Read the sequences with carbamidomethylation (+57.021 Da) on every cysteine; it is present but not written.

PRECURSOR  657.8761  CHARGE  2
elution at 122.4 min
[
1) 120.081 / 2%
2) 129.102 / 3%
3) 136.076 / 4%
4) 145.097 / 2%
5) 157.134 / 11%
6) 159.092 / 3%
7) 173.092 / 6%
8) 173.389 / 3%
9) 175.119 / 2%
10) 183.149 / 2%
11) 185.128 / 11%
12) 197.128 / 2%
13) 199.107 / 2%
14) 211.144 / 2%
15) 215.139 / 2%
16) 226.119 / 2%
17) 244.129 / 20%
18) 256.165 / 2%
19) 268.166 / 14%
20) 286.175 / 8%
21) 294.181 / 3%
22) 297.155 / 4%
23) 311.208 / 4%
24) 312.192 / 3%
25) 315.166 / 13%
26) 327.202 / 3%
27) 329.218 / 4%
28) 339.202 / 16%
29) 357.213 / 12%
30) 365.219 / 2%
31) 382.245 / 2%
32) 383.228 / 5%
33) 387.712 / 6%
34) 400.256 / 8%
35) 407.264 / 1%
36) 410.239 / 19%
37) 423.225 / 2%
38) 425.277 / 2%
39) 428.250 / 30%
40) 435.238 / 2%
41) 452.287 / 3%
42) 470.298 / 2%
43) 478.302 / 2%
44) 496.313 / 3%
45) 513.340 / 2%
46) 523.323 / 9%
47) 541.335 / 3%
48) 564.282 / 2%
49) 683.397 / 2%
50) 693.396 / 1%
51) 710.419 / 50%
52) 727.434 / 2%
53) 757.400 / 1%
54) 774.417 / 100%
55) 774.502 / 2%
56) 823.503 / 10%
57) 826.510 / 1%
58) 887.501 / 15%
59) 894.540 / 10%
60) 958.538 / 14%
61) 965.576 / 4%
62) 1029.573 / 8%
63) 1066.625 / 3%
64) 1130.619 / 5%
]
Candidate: ALTAAIPLEM[Oxidation]IR (prob. 0.99)
Modified residues: oxidation on M10
Elemental formula: C58H103N15O17S
Explained intensity: 84%
Cleavages seen: 8 of 11
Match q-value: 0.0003
Order taken from the database: A1-L2, P7-L8, M10-I11
Identified fragments: internal TA-CO at 145.097, a2 at 157.134, internal TA at 173.092, y1 at 175.119, internal IP-CO at 183.149, b2 at 185.128, internal LT-H2O at 197.128, internal IP at 211.144, internal LT at 215.139, internal TAA-H2O at 226.119, internal TAA at 244.129, internal AAI at 256.165, b3-H2O at 268.166, b3 at 286.175, a4 at 329.218, b4-H2O at 339.202, b4 at 357.213, y6(2+) at 387.712, a5 at 400.256, b5-H2O at 410.239, b5 at 428.250, y3 at 435.238, a6 at 513.340, b6-H2O at 523.323, b6 at 541.335, y4 at 564.282, y6-CH4SO at 710.419, y6 at 774.417, y7-CH4SO at 823.503, y7 at 887.501, y8-CH4SO at 894.540, y8 at 958.538, y9-CH4SO at 965.576, y9 at 1029.573, y10-CH4SO at 1066.625, y10 at 1130.619

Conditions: Label-free metaproteomics of stool microbes from healthy volunteers and ulcerative colitis patients, run in parallel with 16S rRNA sequencing, to find proteins differing between the groups. A subset of samples was also enriched with a biotinylated fluorophosphonate probe to profile active serine hydrolases. Conditions of this sample: organism: human gut microbiota; material: fecal microbes (stool). The sample was digested using trypsin. Note that the data were acquired on Orbitrap Fusion with HCD fragmentation.